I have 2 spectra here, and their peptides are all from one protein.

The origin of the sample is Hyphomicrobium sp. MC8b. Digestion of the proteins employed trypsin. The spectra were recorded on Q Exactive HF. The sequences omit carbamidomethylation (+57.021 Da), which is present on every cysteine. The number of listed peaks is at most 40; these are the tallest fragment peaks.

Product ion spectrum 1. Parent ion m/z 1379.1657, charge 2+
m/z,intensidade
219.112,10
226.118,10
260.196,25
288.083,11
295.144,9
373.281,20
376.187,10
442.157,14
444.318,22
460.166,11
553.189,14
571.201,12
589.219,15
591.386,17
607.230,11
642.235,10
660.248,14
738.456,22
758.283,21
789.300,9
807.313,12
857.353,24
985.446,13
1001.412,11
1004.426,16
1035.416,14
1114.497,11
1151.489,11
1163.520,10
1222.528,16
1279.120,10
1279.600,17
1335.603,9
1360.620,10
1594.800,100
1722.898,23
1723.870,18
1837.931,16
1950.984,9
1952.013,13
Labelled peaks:
ion	m/z
internal AF	219.11
y2	260.20
internal N[+0.9840]GD	288.08
internal FF	295.14
y3	373.28
internal FLD	376.19
y4	444.32
b6-18	571.20
y5	591.39
b7-18	642.24
b7	660.25
y6	738.46
b8-18	789.30
b8	807.31
b11	1163.52
y23^2	1279.12
y14	1594.80
y15	1722.90
y16	1837.93
Matches:
- AEN[+0.9840]GDTAFLDKPGSEEEEVFFALLK, probability 0.90

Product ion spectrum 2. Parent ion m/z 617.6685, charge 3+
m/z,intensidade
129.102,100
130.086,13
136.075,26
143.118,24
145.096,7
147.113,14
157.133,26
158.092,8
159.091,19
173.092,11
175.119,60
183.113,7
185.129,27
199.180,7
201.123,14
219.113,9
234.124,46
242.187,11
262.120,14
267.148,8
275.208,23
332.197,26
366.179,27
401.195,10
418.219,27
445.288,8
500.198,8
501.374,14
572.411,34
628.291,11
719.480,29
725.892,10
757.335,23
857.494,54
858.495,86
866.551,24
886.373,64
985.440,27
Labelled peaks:
ion	m/z
y1-18	129.10
y1-17	130.09
y1	147.11
y2	275.21
internal FAL	332.20
internal FFA	366.18
internal PGSEE	500.20
y4	501.37
y5	572.41
b6	628.29
y6	719.48
b7	757.34
y7	866.55
b8	886.37
b9	985.44
Matches:
- KPGSEEEEVFFALLKK, probability 0.99

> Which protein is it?
Adenosylhomocysteinase (ahcY, A0A1I7MV39, Hyphomicrobium facile).

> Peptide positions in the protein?
AENGDTAFLDKPGSEEEEVFFALLK (147-171), KPGSEEEEVFFALLKK (157-172).

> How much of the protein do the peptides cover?
26 of 469 residues; coverage 6%.